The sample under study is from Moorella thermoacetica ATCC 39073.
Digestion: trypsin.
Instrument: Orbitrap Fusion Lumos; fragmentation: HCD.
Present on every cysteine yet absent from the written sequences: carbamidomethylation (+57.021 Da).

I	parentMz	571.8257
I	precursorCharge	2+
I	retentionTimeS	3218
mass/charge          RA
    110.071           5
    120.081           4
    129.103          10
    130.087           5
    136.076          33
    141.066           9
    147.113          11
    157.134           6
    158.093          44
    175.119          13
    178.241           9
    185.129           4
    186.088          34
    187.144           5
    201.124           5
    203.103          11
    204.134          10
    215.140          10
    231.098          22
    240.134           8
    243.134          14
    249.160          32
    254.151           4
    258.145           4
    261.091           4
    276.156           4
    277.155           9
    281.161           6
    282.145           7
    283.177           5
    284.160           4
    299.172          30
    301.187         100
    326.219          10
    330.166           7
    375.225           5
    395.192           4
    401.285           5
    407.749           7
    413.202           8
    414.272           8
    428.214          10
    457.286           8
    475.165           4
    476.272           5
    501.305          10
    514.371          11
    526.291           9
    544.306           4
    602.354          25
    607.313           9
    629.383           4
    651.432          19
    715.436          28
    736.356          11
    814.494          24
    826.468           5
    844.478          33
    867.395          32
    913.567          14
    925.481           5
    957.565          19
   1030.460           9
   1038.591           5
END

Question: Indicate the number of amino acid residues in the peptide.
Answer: Its length is 11 residues.

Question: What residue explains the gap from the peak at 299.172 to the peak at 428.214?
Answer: Here the gap is 129.042, a match for glutamate (E) with its residue mass of 129.043.

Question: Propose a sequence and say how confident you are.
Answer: NALEITSLPGK (99%)

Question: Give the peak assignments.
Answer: 129.103 -> y1-H2O | 130.087 -> y1-NH3 | 147.113 -> y1 | 157.134 -> int AL-CO | 158.093 -> a2 | 185.129 -> int AL | 186.088 -> b2 | 187.144 -> int IT-CO | 201.124 -> int SL | 204.134 -> y2 | 215.140 -> int IT | 243.134 -> int LE | 281.161 -> b3-H2O | 282.145 -> b3-NH3 | 283.177 -> y3-H2O | 284.160 -> y3-NH3 | 299.172 -> b3 | 301.187 -> y3 | 414.272 -> y4 | 428.214 -> b4 | 501.305 -> y5 | 602.354 -> y6 | 715.436 -> y7 | 826.468 -> y8-H2O | 844.478 -> y8 | 957.565 -> y9
Probable second peptide in the scan: LYMEMTVEK, 2+, precursor 572.28. Ions: 276.156 -> y2 | 277.155 -> b2 | 375.225 -> y3 | 476.272 -> y4 | 607.313 -> y5 | 736.356 -> y6 | 867.395 -> y7 | 1030.460 -> y8